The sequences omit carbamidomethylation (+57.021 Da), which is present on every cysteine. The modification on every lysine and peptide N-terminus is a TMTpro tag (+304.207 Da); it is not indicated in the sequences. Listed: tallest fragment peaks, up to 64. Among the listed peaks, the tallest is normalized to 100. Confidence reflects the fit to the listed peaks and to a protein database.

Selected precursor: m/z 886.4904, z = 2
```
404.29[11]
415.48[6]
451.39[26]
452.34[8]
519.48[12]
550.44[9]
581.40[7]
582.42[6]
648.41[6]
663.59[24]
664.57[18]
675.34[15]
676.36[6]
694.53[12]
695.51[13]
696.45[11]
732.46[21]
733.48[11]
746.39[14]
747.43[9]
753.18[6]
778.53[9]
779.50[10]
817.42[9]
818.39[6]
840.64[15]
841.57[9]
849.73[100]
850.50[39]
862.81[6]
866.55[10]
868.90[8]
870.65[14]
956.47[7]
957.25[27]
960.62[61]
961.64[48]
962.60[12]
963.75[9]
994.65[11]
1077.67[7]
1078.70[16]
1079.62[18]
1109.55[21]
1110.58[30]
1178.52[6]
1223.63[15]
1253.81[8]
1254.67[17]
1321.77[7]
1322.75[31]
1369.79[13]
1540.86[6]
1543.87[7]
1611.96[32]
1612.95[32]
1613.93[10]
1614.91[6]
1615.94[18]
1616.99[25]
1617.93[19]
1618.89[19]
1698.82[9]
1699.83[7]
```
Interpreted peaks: y1 451.39; y2 550.44; y3 663.59; y4 778.53; y8 1253.81; b1 404.29; b2 519.48; b3 648.41; b4 779.50; b5 866.55; b6 994.65; b7 1109.55; b9 1321.77; y1 M+1 452.34
Peptide candidates:
1. VDEMSQDIVK (fairly confident)
Calculated monoisotopic mass: 1770.9683 Da; Precursor error: -1.1 ppm; Explained intensity: 17%; Protein: Eukaryotic translation initiation factor 3 subunit H (EIF3H, O15372); Order not shown by the fragments: none

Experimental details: The biological material was derived from Homo sapiens. Conditions of this sample: strain: HEK293T; material: cell lysate, soluble fraction after heating; treatment: thermal gradient 42-62 °C (PISA); fraction: 2. The peptides come from proteins digested with trypsin. Measured on Orbitrap Eclipse (CID). Fragment tolerance: 0.5 m/z.